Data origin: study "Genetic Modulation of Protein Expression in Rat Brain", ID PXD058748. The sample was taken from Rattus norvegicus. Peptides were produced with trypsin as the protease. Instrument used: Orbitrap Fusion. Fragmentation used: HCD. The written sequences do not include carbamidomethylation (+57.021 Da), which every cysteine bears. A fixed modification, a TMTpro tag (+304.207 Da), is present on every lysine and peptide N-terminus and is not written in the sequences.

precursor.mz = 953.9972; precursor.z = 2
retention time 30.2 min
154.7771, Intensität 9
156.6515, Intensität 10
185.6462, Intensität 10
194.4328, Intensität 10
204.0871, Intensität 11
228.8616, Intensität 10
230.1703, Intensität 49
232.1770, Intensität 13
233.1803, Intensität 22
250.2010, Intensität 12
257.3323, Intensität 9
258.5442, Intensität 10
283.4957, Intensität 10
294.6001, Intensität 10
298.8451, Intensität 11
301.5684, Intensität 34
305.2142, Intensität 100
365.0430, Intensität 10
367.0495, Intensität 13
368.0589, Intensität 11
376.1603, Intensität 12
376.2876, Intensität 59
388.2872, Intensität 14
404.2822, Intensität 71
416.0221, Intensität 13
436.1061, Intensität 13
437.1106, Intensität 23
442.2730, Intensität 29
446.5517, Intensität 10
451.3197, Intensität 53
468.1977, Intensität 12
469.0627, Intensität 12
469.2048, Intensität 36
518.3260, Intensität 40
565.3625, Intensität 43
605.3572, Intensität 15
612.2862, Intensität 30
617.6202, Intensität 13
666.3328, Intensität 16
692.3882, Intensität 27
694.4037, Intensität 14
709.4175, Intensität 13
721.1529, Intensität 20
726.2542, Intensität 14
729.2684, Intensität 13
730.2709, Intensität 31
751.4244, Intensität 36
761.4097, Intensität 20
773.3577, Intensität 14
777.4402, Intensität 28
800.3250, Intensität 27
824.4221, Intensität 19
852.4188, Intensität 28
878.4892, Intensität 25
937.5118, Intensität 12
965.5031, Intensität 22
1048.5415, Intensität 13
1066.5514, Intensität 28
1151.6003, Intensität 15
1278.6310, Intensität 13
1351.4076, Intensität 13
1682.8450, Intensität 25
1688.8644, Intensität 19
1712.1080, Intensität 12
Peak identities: 451.3197 (y1); 565.3625 (y2); 694.4037 (y3); 404.2822 (b1); 518.3260 (b2); 605.3572 (b3); 692.3882 (b4); 852.4188 (b5); 965.5031 (b6); 1066.5514 (b7); 777.4402 (y4-CH4SO); 878.4892 (y5-CH4SO); 1151.6003 (y7-CH4SO); 1048.5415 (b7-H2O); 1278.6310 (b9-CH4SO); 376.2876 (a1); 824.4221 (a5); 937.5118 (a6); 305.2142 (tag ion)
Peptide: VNSSCLTM[Oxidation]ENK
Confidence: 99%
Elemental formula: C66[13C]14H137N17[15N]4O27S2 | Calculated mass: 1905.9785 Da | Error: +0.7 ppm | Intensity explained: 45% | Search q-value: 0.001 | Protein match: Microtubule-actin cross-linking factor 1 (Macf1, D3ZHV2) | Protein positions: 3045-3055 | Taxon: Rattus norvegicus | Precursor neutral mass: 1905.980 Da | Stretches of unproven order: none